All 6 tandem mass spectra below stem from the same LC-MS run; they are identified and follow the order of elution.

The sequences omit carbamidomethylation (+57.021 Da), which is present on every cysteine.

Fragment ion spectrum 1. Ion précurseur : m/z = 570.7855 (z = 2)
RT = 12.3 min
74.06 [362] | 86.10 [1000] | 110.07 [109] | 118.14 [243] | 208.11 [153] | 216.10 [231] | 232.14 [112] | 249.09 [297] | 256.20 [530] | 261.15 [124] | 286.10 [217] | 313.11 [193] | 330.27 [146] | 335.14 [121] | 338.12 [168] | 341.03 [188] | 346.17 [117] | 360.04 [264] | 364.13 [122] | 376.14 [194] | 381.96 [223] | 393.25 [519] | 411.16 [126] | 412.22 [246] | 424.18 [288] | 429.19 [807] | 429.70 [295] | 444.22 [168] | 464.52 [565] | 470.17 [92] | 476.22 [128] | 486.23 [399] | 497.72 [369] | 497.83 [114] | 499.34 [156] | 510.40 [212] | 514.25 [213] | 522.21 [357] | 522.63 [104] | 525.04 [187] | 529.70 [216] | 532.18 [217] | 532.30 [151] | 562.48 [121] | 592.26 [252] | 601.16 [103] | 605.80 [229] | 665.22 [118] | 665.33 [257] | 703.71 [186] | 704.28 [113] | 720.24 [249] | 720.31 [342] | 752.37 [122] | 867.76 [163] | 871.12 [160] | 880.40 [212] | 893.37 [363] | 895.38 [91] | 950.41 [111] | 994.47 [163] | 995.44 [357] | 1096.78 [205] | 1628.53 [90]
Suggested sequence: HGLLDESQNK
ID confidence: highly likely
Elemental formula: C47H77N15O18 | Theoretical neutral mass: 1139.5571 Da | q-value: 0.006 | From protein: 40S ribosomal protein S9-2 (L484_006534, W9QV98)
Labelled peaks:
74.06 [362] = ? | 86.10 [1000] = Imm-L/I | 110.07 [109] = ? | 118.14 [243] = ? | 208.11 [153] = ? | 216.10 [231] = ? | 232.14 [112] = ? | 249.09 [297] = ? | 256.20 [530] = ? | 261.15 [124] = y2 | 286.10 [217] = ? | 313.11 [193] = ? | 330.27 [146] = ? | 335.14 [121] = ? | 338.12 [168] = ? | 341.03 [188] = ? | 346.17 [117] = ? | 360.04 [264] = ? | 364.13 [122] = ? | 376.14 [194] = ? | 381.96 [223] = ? | 393.25 [519] = ? | 411.16 [126] = ? | 412.22 [246] = ? | 424.18 [288] = ? | 429.19 [807] = ? | 429.70 [295] = ? | 444.22 [168] = ? | 464.52 [565] = ? | 470.17 [92] = ? | 476.22 [128] = ? | 486.23 [399] = ? | 497.72 [369] = ? | 497.83 [114] = ? | 499.34 [156] = ? | 510.40 [212] = ? | 514.25 [213] = ? | 522.21 [357] = ? | 522.63 [104] = ? | 525.04 [187] = ? | 529.70 [216] = ? | 532.18 [217] = ? | 532.30 [151] = ? | 562.48 [121] = ? | 592.26 [252] = ? | 601.16 [103] = ? | 605.80 [229] = ? | 665.22 [118] = ? | 665.33 [257] = b6 | 703.71 [186] = ? | 704.28 [113] = ? | 720.24 [249] = ? | 720.31 [342] = y6 | 752.37 [122] = b7 | 867.76 [163] = ? | 871.12 [160] = ? | 880.40 [212] = b8 | 893.37 [363] = ? | 895.38 [91] = ? | 950.41 [111] = ? | 994.47 [163] = b9 | 995.44 [357] = ? | 1096.78 [205] = ? | 1628.53 [90] = ?

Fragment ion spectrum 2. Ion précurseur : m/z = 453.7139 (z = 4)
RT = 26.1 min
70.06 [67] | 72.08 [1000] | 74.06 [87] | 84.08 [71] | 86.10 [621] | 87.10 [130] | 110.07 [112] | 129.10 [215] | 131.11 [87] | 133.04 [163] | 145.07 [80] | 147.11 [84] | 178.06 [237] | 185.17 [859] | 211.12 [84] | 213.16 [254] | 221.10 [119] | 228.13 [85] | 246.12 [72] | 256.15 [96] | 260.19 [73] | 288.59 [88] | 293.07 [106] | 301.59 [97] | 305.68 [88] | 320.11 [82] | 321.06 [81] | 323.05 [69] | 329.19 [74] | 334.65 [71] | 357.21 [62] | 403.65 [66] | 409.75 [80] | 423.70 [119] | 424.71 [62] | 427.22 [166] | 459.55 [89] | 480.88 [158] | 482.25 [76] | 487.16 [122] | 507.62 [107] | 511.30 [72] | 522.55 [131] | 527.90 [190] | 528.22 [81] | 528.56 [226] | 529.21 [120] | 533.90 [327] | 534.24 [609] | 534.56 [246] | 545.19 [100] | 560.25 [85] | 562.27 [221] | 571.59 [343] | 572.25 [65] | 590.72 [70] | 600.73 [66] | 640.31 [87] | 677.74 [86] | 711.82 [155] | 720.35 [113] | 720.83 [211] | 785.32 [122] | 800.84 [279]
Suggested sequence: VLCCGVCHTDVHQVK
ID confidence: almost certain
Elemental formula: C74H122N24O23S3 | Theoretical neutral mass: 1810.8277 Da | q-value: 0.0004
Labelled peaks:
70.06 [67] = ? | 72.08 [1000] = Imm-V | 74.06 [87] = ? | 84.08 [71] = Imm-K-NH3 | 86.10 [621] = Imm-L/I | 87.10 [130] = ? | 110.07 [112] = Imm-H | 129.10 [215] = ? | 131.11 [87] = ? | 133.04 [163] = Imm-C(cam) | 145.07 [80] = ? | 147.11 [84] = y1 | 178.06 [237] = ? | 185.17 [859] = a2 | 211.12 [84] = ? | 213.16 [254] = b2 | 221.10 [119] = ? | 228.13 [85] = ? | 246.12 [72] = ? | 256.15 [96] = y4^2 | 260.19 [73] = ? | 288.59 [88] = ? | 293.07 [106] = ? | 301.59 [97] = ? | 305.68 [88] = y5^2 | 320.11 [82] = ? | 321.06 [81] = ? | 323.05 [69] = ? | 329.19 [74] = ? | 334.65 [71] = ? | 357.21 [62] = y3-NH3 | 403.65 [66] = ? | 409.75 [80] = ? | 423.70 [119] = ? | 424.71 [62] = ? | 427.22 [166] = y11^3 | 459.55 [89] = ? | 480.88 [158] = ? | 482.25 [76] = y8^2 | 487.16 [122] = ? | 507.62 [107] = ? | 511.30 [72] = y4 | 522.55 [131] = ? | 527.90 [190] = ? | 528.22 [81] = ? | 528.56 [226] = ? | 529.21 [120] = ? | 533.90 [327] = y13^3 | 534.24 [609] = y13^3 M+1 | 534.56 [246] = ? | 545.19 [100] = ? | 560.25 [85] = ? | 562.27 [221] = y9^2 | 571.59 [343] = y14^3 | 572.25 [65] = ? | 590.72 [70] = ? | 600.73 [66] = ? | 640.31 [87] = y11^2 | 677.74 [86] = ? | 711.82 [155] = y12-NH3^2 | 720.35 [113] = ? | 720.83 [211] = ? | 785.32 [122] = ? | 800.84 [279] = ?

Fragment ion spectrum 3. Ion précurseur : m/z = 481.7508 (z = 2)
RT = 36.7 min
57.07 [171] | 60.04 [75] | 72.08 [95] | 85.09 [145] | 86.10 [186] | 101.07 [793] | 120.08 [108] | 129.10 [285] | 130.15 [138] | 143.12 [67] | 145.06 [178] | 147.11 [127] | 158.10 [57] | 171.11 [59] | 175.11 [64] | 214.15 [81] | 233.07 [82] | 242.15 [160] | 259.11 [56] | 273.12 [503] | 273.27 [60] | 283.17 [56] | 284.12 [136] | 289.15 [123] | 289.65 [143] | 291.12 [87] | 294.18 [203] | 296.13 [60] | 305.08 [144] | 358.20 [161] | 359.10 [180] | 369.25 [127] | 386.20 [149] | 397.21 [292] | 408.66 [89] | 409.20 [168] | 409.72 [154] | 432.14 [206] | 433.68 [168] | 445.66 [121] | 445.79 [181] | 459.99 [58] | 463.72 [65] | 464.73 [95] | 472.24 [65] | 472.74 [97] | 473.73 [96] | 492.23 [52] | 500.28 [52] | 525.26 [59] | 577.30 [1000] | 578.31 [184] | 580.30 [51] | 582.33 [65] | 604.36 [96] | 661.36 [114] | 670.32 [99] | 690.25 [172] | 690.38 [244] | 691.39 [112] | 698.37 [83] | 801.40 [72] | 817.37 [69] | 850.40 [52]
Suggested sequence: SGQLPADFK
ID confidence: almost certain
Elemental formula: C43H67N11O14 | Theoretical neutral mass: 961.4869 Da | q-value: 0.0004 | From protein: U2 small nuclear ribonucleoprotein A (L484_004697, W9S9M5)
Labelled peaks:
57.07 [171] = ? | 60.04 [75] = ? | 72.08 [95] = ? | 85.09 [145] = ? | 86.10 [186] = Imm-L/I | 101.07 [793] = Imm-Q | 120.08 [108] = Imm-F | 129.10 [285] = y1-H2O | 130.15 [138] = ? | 143.12 [67] = ? | 145.06 [178] = b2 | 147.11 [127] = ? | 158.10 [57] = ? | 171.11 [59] = ? | 175.11 [64] = ? | 214.15 [81] = ? | 233.07 [82] = ? | 242.15 [160] = ? | 259.11 [56] = ? | 273.12 [503] = b3 | 273.27 [60] = ? | 283.17 [56] = ? | 284.12 [136] = internal PAD | 289.15 [123] = y5^2 | 289.65 [143] = ? | 291.12 [87] = ? | 294.18 [203] = y2 | 296.13 [60] = ? | 305.08 [144] = ? | 358.20 [161] = ? | 359.10 [180] = ? | 369.25 [127] = ? | 386.20 [149] = b4 | 397.21 [292] = internal LPAD | 408.66 [89] = ? | 409.20 [168] = y3 | 409.72 [154] = y7^2 | 432.14 [206] = ? | 433.68 [168] = ? | 445.66 [121] = ? | 445.79 [181] = ? | 459.99 [58] = ? | 463.72 [65] = ? | 464.73 [95] = ? | 472.24 [65] = ? | 472.74 [97] = precursor-H2O^2 | 473.73 [96] = ? | 492.23 [52] = ? | 500.28 [52] = ? | 525.26 [59] = ? | 577.30 [1000] = y5 | 578.31 [184] = ? | 580.30 [51] = ? | 582.33 [65] = ? | 604.36 [96] = ? | 661.36 [114] = ? | 670.32 [99] = ? | 690.25 [172] = ? | 690.38 [244] = y6 | 691.39 [112] = ? | 698.37 [83] = ? | 801.40 [72] = y7-NH3 | 817.37 [69] = ? | 850.40 [52] = ?

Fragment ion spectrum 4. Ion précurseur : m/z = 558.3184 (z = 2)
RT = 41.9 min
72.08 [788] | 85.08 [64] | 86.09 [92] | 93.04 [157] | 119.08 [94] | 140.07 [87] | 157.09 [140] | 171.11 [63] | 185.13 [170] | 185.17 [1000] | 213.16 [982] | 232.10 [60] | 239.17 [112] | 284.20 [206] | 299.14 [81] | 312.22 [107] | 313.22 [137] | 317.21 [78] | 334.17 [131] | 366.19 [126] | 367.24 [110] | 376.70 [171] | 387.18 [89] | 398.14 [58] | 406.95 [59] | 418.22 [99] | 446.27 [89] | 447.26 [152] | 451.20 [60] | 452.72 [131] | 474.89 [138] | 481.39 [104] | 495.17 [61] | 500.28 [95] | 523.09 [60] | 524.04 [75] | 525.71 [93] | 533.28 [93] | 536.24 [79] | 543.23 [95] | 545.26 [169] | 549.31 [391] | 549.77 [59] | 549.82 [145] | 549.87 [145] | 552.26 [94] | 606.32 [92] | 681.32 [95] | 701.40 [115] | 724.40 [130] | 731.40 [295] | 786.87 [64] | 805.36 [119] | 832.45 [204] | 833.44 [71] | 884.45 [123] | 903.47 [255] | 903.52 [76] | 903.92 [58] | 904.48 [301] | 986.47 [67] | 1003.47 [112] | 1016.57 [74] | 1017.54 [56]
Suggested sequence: VLATPTTDLGK
ID confidence: almost certain
Elemental formula: C49H86N12O17 | Theoretical neutral mass: 1114.6234 Da | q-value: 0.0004 | From protein: 26S proteasome non-ATPase regulatory subunit 4 homolog (L484_024990, W9QKL5)
Labelled peaks:
72.08 [788] = Imm-V | 85.08 [64] = ? | 86.09 [92] = Imm-L/I | 93.04 [157] = ? | 119.08 [94] = ? | 140.07 [87] = ? | 157.09 [140] = ? | 171.11 [63] = ? | 185.13 [170] = internal LA | 185.17 [1000] = a2 | 213.16 [982] = b2 | 232.10 [60] = ? | 239.17 [112] = ? | 284.20 [206] = b3 | 299.14 [81] = ? | 312.22 [107] = ? | 313.22 [137] = ? | 317.21 [78] = y3 | 334.17 [131] = ? | 366.19 [126] = ? | 367.24 [110] = b4-H2O | 376.70 [171] = ? | 387.18 [89] = ? | 398.14 [58] = ? | 406.95 [59] = ? | 418.22 [99] = ? | 446.27 [89] = ? | 447.26 [152] = ? | 451.20 [60] = ? | 452.72 [131] = ? | 474.89 [138] = ? | 481.39 [104] = ? | 495.17 [61] = ? | 500.28 [95] = y10-NH3^2 | 523.09 [60] = ? | 524.04 [75] = ? | 525.71 [93] = ? | 533.28 [93] = y5 | 536.24 [79] = ? | 543.23 [95] = ? | 545.26 [169] = ? | 549.31 [391] = precursor-H2O^2 | 549.77 [59] = ? | 549.82 [145] = ? | 549.87 [145] = ? | 552.26 [94] = ? | 606.32 [92] = ? | 681.32 [95] = ? | 701.40 [115] = ? | 724.40 [130] = ? | 731.40 [295] = y7 | 786.87 [64] = ? | 805.36 [119] = ? | 832.45 [204] = y8 | 833.44 [71] = ? | 884.45 [123] = ? | 903.47 [255] = y9 | 903.52 [76] = ? | 903.92 [58] = ? | 904.48 [301] = ? | 986.47 [67] = ? | 1003.47 [112] = ? | 1016.57 [74] = y10 | 1017.54 [56] = ?

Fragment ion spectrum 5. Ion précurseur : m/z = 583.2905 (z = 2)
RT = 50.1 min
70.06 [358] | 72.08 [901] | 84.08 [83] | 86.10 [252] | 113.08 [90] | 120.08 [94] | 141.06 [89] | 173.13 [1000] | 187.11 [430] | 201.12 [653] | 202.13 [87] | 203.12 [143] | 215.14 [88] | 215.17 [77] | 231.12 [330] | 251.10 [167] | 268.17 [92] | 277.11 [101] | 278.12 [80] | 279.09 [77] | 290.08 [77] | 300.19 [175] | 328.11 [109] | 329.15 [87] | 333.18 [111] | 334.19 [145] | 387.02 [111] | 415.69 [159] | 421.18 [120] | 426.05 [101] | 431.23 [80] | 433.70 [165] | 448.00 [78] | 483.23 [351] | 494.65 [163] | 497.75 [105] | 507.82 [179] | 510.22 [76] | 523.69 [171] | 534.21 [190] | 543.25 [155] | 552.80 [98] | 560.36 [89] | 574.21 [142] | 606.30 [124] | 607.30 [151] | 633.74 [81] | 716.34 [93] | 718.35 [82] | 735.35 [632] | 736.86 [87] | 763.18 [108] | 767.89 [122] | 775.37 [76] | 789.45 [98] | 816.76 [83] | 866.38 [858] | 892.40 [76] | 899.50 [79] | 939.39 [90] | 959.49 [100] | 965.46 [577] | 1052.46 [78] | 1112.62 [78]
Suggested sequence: SIVMECLSAR
ID confidence: highly likely
Elemental formula: C47H84N14O16S2 | Theoretical neutral mass: 1164.5631 Da | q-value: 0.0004 | From protein: Uncharacterized protein (L484_001701, W9R7K2)
Labelled peaks:
70.06 [358] = ? | 72.08 [901] = Imm-V | 84.08 [83] = ? | 86.10 [252] = Imm-L/I | 113.08 [90] = ? | 120.08 [94] = ? | 141.06 [89] = ? | 173.13 [1000] = a2 | 187.11 [430] = ? | 201.12 [653] = b2 | 202.13 [87] = ? | 203.12 [143] = internal VM-CO | 215.14 [88] = ? | 215.17 [77] = ? | 231.12 [330] = internal VM | 251.10 [167] = ? | 268.17 [92] = ? | 277.11 [101] = ? | 278.12 [80] = ? | 279.09 [77] = ? | 290.08 [77] = ? | 300.19 [175] = b3 | 328.11 [109] = ? | 329.15 [87] = ? | 333.18 [111] = ? | 334.19 [145] = ? | 387.02 [111] = ? | 415.69 [159] = ? | 421.18 [120] = ? | 426.05 [101] = ? | 431.23 [80] = b4 | 433.70 [165] = y7^2 | 448.00 [78] = ? | 483.23 [351] = y8^2 | 494.65 [163] = ? | 497.75 [105] = ? | 507.82 [179] = ? | 510.22 [76] = ? | 523.69 [171] = ? | 534.21 [190] = ? | 543.25 [155] = ? | 552.80 [98] = ? | 560.36 [89] = ? | 574.21 [142] = ? | 606.30 [124] = y5 | 607.30 [151] = ? | 633.74 [81] = ? | 716.34 [93] = ? | 718.35 [82] = ? | 735.35 [632] = y6 | 736.86 [87] = ? | 763.18 [108] = ? | 767.89 [122] = ? | 775.37 [76] = ? | 789.45 [98] = ? | 816.76 [83] = ? | 866.38 [858] = y7 | 892.40 [76] = ? | 899.50 [79] = ? | 939.39 [90] = ? | 959.49 [100] = ? | 965.46 [577] = y8 | 1052.46 [78] = ? | 1112.62 [78] = ?

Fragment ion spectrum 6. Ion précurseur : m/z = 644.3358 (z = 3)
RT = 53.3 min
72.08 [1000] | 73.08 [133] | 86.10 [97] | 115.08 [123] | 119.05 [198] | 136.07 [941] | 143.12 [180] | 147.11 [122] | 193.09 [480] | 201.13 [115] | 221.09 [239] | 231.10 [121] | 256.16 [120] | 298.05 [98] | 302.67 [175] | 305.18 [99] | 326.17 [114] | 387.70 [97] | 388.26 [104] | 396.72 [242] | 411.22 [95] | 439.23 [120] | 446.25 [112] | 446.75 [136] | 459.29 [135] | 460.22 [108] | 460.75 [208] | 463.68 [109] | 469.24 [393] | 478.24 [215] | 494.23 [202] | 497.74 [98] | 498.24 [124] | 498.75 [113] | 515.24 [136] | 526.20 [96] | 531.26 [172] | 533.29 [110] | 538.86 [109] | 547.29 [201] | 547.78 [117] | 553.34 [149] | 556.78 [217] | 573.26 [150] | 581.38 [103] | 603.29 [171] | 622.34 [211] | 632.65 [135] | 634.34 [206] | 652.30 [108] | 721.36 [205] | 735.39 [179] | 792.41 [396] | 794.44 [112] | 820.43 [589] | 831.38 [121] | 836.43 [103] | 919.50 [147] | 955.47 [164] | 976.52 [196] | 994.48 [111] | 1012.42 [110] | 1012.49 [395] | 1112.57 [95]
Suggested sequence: ELNHGVAVVGYGTTLDGTK
ID confidence: almost certain
Elemental formula: C84H135N23O29 | Theoretical neutral mass: 1929.9796 Da | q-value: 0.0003 | From protein: Vignain (L484_018940, W9RJW0)
Labelled peaks:
72.08 [1000] = Imm-V | 73.08 [133] = Imm-V M+1 | 86.10 [97] = Imm-L/I | 115.08 [123] = ? | 119.05 [198] = ? | 136.07 [941] = Imm-Y | 143.12 [180] = ? | 147.11 [122] = ? | 193.09 [480] = ? | 201.13 [115] = ? | 221.09 [239] = internal GY | 231.10 [121] = ? | 256.16 [120] = internal VVG | 298.05 [98] = ? | 302.67 [175] = ? | 305.18 [99] = y3 | 326.17 [114] = ? | 387.70 [97] = y8-H2O^2 | 388.26 [104] = ? | 396.72 [242] = ? | 411.22 [95] = ? | 439.23 [120] = ? | 446.25 [112] = ? | 446.75 [136] = ? | 459.29 [135] = ? | 460.22 [108] = ? | 460.75 [208] = ? | 463.68 [109] = ? | 469.24 [393] = y9-H2O^2 | 478.24 [215] = y9^2 | 494.23 [202] = b4 | 497.74 [98] = y10-H2O^2 | 498.24 [124] = y10-NH3^2 | 498.75 [113] = ? | 515.24 [136] = ? | 526.20 [96] = ? | 531.26 [172] = ? | 533.29 [110] = y5 | 538.86 [109] = ? | 547.29 [201] = ? | 547.78 [117] = y11-NH3^2 | 553.34 [149] = ? | 556.78 [217] = ? | 573.26 [150] = ? | 581.38 [103] = ? | 603.29 [171] = ? | 622.34 [211] = ? | 632.65 [135] = ? | 634.34 [206] = y6 | 652.30 [108] = ? | 721.36 [205] = b7 | 735.39 [179] = y7 | 792.41 [396] = y8 | 794.44 [112] = ? | 820.43 [589] = b8 | 831.38 [121] = ? | 836.43 [103] = y17-NH3^2 | 919.50 [147] = b9 | 955.47 [164] = y9 | 976.52 [196] = b10 | 994.48 [111] = y10-H2O | 1012.42 [110] = ? | 1012.49 [395] = y10 | 1112.57 [95] = ?

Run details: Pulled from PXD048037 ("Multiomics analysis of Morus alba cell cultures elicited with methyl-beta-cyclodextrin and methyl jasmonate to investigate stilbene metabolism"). The biological material was derived from Morus alba. Conditions of this sample: material: suspension culture cells; extract: total protein, phenol extraction, tryptic digest. The digestion used trypsin. The fragmentation method was CID, and the measurements were made on 6550 iFunnel Q-TOF LC/MS.